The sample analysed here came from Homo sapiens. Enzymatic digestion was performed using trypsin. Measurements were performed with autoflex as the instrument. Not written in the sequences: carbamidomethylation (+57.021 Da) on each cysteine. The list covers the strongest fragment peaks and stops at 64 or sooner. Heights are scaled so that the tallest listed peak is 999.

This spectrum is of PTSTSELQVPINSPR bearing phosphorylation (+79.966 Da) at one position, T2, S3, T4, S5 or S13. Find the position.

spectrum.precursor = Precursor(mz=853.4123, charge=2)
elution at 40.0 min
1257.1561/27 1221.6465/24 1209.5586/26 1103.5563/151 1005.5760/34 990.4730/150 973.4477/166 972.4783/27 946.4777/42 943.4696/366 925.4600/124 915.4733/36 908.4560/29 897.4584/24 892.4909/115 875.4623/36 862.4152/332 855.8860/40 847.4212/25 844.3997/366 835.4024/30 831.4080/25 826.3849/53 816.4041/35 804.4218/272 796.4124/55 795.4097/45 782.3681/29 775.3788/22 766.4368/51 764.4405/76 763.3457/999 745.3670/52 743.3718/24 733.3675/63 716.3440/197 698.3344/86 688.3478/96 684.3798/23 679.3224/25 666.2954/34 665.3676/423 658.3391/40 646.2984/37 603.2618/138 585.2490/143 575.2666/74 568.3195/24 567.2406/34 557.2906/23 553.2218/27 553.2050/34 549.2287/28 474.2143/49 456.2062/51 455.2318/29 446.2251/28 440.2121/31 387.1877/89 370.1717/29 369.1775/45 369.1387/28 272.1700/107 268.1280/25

S13 is the site: PTSTSELQVPINS[+79.9663]PR. A fit to y6 at 763.3457, y7 at 862.4152 and b9 at 943.4696 is obtained with S13 and not with S5. What is seen for y6 at 763.3457, y7 at 862.4152 and b9 at 943.4696 fits S13 and does not fit T4. It is S13, and not S3, that fits y6 at 763.3457, y7 at 862.4152 and b9 at 943.4696.

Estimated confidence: 99%
Assignments: 763.3457 y6 | 665.3676 y6-H3PO4 | 844.3997 b8 | 943.4696 b9 | 862.4152 y7 | 804.4218 prec-H3PO4^2 | 716.3440 b7 | 973.4477 y8-NH3 | 1103.5563 y9 | 990.4730 y8 | 585.2490 b6-H2O | 603.2618 b6 | 925.4600 b9-H2O | 892.4909 y8-H3PO4 | 272.1700 y2 | 688.3478 a7 | 387.1877 b4 | 698.3344 b7-H2O | 764.4405 y7-H3PO4 | 575.2666 a6 | 826.3849 b8-H2O | 456.2062 b5-H2O | 474.2143 b5 | 369.1775 b4-H2O | 915.4733 a9 | 816.4041 a8 | 553.2050 y4 | 1005.5760 y9-H3PO4 | 666.2954 y5 | 455.2318 y4-H3PO4 | 446.2251 a5 | 268.1280 b3-H2O | 568.3195 y5-H3PO4 | 1221.6465 y11-H3PO4